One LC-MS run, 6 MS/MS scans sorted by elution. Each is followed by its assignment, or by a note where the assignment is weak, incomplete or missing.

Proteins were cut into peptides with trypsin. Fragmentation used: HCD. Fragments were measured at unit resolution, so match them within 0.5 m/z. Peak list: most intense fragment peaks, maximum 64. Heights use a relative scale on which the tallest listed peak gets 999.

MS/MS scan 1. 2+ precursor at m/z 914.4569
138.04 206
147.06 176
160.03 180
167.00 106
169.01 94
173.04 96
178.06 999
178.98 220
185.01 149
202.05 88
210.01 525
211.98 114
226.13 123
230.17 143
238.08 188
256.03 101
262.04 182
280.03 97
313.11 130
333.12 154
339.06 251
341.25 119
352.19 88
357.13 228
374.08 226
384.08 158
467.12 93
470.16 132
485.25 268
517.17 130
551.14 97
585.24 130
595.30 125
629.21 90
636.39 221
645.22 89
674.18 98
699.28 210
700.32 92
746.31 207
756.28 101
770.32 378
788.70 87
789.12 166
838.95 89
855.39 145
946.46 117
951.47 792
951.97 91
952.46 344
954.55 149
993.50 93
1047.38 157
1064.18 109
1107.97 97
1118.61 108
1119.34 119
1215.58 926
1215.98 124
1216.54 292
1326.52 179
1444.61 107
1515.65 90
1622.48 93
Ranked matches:
1. GAPSATQPATAETQAIADK, high, 99%
PTMs: none
Elemental formula: C76H126N22O30
Cleavages seen: 14 of 18
Fragment annotation:
mz,ion
1215.58,y12
485.25,b6
746.31,y7
262.04,y2
147.06,y1
384.08,b5
1047.38,y10
333.12,y3
585.24,a7
313.11,b4
517.17,y5
595.30,b7-H2O
226.13,b3
946.46,y9
1118.61,y11
1444.61,y14
467.12,b6-H2O
1515.65,y15
645.22,y6

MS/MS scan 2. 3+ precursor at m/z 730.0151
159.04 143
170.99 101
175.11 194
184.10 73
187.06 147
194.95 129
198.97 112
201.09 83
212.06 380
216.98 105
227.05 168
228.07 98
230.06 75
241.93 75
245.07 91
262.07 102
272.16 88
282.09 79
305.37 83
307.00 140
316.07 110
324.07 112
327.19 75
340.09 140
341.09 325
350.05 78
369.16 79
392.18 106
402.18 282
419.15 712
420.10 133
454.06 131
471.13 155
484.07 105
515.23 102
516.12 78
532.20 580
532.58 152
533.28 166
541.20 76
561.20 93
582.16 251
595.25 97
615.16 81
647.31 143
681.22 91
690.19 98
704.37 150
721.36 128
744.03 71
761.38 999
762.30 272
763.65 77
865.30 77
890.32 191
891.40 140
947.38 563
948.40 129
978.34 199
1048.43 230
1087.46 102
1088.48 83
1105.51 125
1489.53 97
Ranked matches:
1. NPELQVDFGTGTGQ[-17.0265]GGDIPFR, medium, 65%
Fragment annotation:
mz,ion
761.38,y7
419.15,y3
532.20,y4
212.06,b2
341.09,b3
402.18,y3-NH3
762.30,y7 13C
582.16,b5
175.11,y1
704.37,y6
647.31,y5
420.10,y3 13C
454.06,b4
194.95,b2-NH3
324.07,b3-NH3 or y5++
1087.46,y11
515.23,y4-NH3
595.25,y12++
681.22,b6
1088.48,y11 13C
184.10,a2

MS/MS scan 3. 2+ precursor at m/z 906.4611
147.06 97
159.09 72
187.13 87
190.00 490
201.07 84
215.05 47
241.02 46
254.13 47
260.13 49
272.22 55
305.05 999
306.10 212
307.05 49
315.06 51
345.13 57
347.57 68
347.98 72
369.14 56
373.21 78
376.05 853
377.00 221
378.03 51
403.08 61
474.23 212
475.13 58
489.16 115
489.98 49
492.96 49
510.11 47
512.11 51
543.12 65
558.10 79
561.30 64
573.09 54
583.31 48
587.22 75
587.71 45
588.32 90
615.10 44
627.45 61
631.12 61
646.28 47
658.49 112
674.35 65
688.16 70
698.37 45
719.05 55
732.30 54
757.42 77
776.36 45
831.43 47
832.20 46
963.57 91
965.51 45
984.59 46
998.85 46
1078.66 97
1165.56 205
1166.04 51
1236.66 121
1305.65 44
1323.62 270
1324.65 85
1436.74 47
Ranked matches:
1. MDELSASN[+0.9840]GTFALTLLK, high, 98%
PTMs: deamidation on N8
Elemental formula: C79H130N18O28S
Cleavages seen: 12 of 16
Fragment annotation:
mz,ion
376.05,b3
1323.62,y13
377.00,b3 13C
474.23,y4
1165.56,y11
1236.66,y12
489.16,b4
658.49,y6
147.06,y1
1078.66,y10
963.57,y9
1324.65,y13 13C
558.10,b5-H2O
373.21,y3
587.22,y5
347.98,a3
475.13,y4 13C
719.05,y14++
260.13,y2
489.98,b4 13C
583.31,y11++
1436.74,y14
1305.65,y13-H2O

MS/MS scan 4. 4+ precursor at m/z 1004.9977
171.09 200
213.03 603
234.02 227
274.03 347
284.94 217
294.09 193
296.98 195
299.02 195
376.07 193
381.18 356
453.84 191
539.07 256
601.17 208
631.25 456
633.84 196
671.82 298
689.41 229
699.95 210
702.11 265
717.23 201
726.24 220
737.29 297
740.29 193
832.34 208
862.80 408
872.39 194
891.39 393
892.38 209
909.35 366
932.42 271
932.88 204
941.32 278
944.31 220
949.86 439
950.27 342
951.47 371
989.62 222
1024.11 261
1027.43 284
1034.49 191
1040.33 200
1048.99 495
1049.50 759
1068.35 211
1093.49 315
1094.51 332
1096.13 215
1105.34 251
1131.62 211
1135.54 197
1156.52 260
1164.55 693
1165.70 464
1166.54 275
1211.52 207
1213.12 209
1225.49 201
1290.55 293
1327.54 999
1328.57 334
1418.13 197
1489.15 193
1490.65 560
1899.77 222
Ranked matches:
1. NSWAVLHTLAAYYPDLPTPEQQQDM[+57.0215]AQFIHLFSK, very low, 25%
2. NSWAVLHTLAAYYPDLPTPE[+57.0215]QQQDMAQFIHLFSK, very low, 5%
Fragment annotation (best match):
mz,ion
1327.54,b12
1164.55,b11
1490.65,b13
1165.70,b11 13C
631.25,y5
891.39,y7
909.35,b8
381.18,y3
1328.57,b12 13C
1093.49,b10
234.02,y2
1213.12,b31+++
1418.13,y23-H2O++
1489.15,y25-H2O++

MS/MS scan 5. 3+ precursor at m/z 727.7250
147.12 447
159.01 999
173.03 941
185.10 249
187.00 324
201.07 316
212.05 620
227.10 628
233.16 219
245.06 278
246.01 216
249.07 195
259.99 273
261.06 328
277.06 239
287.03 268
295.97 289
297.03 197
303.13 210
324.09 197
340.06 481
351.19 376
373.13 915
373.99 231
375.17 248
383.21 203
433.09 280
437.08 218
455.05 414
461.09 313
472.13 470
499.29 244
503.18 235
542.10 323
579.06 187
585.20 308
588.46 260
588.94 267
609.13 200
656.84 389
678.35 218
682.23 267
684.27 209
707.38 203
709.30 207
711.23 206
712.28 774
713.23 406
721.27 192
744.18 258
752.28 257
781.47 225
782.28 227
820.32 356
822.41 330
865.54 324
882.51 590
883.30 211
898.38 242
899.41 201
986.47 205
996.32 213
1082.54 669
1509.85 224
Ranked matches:
1. [+43.0058]-DKPTGPLLVATFWPELPEK, fairly high, 85%
PTMs: carbamylation on the N-terminus
Elemental formula: C103H157N23O29
Cleavages seen: 9 of 18
Fragment annotation:
mz,ion
373.13,y3
712.28,y6
147.12,y1
713.23,y6 13C
820.32,y14++
865.54,b8
187.00,y3++
542.10,b5
433.09,b8++
287.03,b2
752.28,b7
898.38,y7
373.99,y3 13C
609.13,y10++

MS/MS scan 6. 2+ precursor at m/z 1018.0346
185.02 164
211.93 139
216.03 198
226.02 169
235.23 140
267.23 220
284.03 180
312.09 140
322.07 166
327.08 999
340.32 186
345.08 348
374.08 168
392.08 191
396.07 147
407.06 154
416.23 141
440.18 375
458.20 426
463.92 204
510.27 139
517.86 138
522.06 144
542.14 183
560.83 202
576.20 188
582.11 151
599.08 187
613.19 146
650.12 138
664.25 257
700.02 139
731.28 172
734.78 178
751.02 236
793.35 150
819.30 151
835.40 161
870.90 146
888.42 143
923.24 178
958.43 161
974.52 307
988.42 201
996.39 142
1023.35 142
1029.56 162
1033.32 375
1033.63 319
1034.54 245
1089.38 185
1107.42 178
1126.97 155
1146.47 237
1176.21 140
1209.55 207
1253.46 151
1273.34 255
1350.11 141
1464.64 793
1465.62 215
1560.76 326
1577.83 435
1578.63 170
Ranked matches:
1. [+43.0058]-SITIIGGGFLGSELAC[+57.0215]ALGR, very low, 35%
Fragment annotation:
mz,ion
327.08,b3-H2O or y3-H2O
1464.64,y15
1577.83,y16
458.20,b4
440.18,b4-H2O
1033.32,y10
345.08,b3 or y3
974.52,a10
1146.47,y11
1465.62,y15 13C
216.03,a2
576.20,y5
226.02,b2-H2O
958.43,y9-H2O
416.23,y4